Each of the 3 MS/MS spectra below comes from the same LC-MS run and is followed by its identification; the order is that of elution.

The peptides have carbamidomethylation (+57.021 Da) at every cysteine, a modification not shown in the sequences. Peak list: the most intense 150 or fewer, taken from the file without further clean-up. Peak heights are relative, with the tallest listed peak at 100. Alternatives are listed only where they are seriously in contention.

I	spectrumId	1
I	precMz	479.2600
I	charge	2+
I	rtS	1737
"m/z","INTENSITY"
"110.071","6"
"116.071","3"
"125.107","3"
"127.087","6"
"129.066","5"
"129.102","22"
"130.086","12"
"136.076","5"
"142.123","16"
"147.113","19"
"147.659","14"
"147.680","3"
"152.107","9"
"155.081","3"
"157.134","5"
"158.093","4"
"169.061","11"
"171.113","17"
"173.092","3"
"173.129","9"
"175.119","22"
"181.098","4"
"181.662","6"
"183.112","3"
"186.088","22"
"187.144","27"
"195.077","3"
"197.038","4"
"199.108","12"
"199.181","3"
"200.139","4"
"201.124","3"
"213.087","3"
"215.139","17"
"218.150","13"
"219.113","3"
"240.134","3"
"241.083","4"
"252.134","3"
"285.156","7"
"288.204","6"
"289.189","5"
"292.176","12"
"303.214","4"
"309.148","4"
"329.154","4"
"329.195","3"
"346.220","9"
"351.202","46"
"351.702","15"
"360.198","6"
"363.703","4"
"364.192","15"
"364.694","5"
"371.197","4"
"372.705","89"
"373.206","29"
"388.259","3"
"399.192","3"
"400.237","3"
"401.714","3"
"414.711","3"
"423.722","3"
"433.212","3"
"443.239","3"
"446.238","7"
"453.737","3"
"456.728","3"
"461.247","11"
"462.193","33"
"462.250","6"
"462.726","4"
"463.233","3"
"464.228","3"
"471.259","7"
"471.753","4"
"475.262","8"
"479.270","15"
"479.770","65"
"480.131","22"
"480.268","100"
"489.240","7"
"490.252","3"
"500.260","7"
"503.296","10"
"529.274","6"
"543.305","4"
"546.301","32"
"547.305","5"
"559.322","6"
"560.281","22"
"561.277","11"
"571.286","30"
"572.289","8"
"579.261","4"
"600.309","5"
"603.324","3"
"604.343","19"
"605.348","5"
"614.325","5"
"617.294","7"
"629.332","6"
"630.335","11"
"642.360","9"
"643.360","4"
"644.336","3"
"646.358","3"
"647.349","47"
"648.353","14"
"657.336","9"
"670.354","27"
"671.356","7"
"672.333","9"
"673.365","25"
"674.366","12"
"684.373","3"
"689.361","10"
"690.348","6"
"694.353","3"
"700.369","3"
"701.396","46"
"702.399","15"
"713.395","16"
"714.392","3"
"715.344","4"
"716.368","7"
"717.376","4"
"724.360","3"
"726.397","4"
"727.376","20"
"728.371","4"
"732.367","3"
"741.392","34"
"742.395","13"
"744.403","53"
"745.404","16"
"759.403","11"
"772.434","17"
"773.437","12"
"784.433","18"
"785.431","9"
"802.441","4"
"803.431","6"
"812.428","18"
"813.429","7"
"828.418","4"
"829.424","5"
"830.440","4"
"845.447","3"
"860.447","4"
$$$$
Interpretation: GQVLAEQGR (confidence 90%)
From protein: Possible conserved transmembrane protein (Rv3694c, O69662)
Peak labels:
* 158.093 = a2
* 169.061 = b2-NH3
* 175.119 = y1
* 186.088 = b2
* 285.156 = b3
* 360.198 = y3
* 489.240 = y4
* 560.281 = y5
* 673.365 = y6
* 674.366 = y6 isotope
* 772.434 = y7
* 773.437 = y7 isotope
Apparently also in the isolation window: RGDLEVAAK (2+), giving y1 147.113, y2 218.150, y3 289.189, y4 388.259, b5 571.286, b6 670.354, b7 741.392, b8 812.428

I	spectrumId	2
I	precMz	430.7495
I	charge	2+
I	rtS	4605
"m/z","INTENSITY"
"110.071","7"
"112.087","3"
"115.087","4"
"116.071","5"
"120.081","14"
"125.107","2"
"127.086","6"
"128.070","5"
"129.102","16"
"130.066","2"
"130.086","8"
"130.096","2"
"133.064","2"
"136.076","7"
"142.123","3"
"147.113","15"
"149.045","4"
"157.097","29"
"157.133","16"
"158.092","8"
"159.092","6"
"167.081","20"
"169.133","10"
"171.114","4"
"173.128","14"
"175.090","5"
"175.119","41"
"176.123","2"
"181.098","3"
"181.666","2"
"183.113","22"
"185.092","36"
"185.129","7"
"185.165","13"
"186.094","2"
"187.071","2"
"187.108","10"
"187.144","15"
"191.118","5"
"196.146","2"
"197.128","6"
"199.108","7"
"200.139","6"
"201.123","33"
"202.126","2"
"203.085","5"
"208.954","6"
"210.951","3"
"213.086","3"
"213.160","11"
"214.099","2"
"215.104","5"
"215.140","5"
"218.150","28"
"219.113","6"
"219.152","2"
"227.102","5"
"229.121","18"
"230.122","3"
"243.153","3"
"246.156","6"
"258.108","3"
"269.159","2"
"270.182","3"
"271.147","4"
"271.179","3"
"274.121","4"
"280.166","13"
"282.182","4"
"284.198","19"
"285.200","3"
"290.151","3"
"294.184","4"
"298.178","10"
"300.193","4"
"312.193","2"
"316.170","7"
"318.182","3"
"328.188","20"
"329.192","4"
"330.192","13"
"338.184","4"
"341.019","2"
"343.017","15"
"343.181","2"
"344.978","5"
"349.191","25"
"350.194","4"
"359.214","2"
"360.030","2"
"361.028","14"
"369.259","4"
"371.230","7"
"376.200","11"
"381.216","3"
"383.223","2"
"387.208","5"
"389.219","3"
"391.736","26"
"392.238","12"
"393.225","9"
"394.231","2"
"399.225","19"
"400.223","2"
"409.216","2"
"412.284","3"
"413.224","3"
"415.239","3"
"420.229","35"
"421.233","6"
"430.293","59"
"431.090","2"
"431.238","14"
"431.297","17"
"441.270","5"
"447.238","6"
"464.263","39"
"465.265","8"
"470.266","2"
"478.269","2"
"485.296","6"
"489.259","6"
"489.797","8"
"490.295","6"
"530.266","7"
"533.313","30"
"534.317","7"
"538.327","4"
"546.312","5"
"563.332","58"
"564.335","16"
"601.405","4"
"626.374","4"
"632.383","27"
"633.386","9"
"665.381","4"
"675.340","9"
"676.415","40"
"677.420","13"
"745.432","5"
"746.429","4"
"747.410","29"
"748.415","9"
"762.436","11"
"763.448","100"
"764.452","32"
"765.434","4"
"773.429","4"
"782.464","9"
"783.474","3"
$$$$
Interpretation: LDVLAMAK (confidence 99%)
From protein: Fumarate hydratase class II (fumC, P9WN93)
Peak labels:
* 129.102 = y1-H2O
* 130.086 = y1-NH3
* 147.113 = y1
* 200.139 = y2-H2O
* 201.123 = a2
* 202.126 = a2 isotope
* 218.150 = y2
* 219.152 = y2 isotope
* 229.121 = b2
* 230.122 = b2 isotope
* 274.121 = AMA internal
* 284.198 = VLA internal
* 285.200 = VLA internal isotope
* 300.193 = a3
* 316.170 = LAM internal
* 328.188 = b3
* 329.192 = b3 isotope
* 349.191 = y3
* 350.194 = y3 isotope
* 387.208 = LAMA internal
* 399.225 = DVLA internal
* 415.239 = VLAM internal
* 420.229 = y4
* 421.233 = y4 isotope
* 441.270 = b4
* 533.313 = y5
* 534.317 = y5 isotope
* 632.383 = y6
* 633.386 = y6 isotope
* 747.410 = y7
* 748.415 = y7 isotope

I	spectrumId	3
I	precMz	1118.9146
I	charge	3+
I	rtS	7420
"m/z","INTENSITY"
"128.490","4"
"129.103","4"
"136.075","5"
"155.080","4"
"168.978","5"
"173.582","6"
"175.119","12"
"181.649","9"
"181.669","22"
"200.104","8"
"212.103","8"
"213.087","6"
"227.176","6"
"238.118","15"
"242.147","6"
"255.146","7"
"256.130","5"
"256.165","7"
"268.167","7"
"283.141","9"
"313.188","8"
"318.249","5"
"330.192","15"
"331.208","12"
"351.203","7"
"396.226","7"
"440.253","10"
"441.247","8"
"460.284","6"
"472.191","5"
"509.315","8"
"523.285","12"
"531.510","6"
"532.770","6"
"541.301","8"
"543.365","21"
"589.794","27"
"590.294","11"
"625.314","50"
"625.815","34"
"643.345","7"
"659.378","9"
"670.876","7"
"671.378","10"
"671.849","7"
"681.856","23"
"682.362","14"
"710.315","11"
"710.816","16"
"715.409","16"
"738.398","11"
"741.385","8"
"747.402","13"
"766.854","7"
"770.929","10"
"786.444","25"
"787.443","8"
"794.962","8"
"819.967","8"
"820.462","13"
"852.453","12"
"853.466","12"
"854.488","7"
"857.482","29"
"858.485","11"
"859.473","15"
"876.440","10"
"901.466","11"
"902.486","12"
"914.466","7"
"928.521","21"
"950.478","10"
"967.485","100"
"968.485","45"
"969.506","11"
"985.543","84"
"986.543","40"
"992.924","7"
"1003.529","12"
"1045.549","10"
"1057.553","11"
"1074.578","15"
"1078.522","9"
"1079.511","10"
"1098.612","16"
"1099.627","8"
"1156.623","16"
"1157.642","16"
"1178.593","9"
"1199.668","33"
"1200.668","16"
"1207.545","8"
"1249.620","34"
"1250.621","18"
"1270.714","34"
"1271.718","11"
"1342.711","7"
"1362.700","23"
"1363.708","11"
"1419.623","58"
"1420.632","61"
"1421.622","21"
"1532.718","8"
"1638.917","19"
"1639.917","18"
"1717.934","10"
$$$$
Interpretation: VGVPIYVEEAVLAQAGLLIPDESDEEATTAVR (confidence 90%)
From protein: Uncharacterized protein Rv1829 (Rv1829, P9WLR5)
Peak labels:
* 129.103 = a2
* 136.075 = immonium Y
* 175.119 = y1
* 256.165 = b3
* 710.315 = y13 2+
* 710.816 = y13 2+ isotope
* 747.402 = y7
* 766.854 = y14 2+
* 857.482 = b8
* 858.485 = b8 isotope
* 876.440 = y8
* 1057.553 = b10
* 1156.623 = b11
* 1207.545 = y11
* 1249.620 = y24 2+
* 1419.623 = y13
* 1420.632 = y13 isotope
* 1532.718 = y14

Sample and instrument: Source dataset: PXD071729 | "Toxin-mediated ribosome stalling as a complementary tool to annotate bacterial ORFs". The sample derives from Mycobacterium tuberculosis H37Rv. Peptides were produced with trypsin as the protease. Instrument | Orbitrap Eclipse.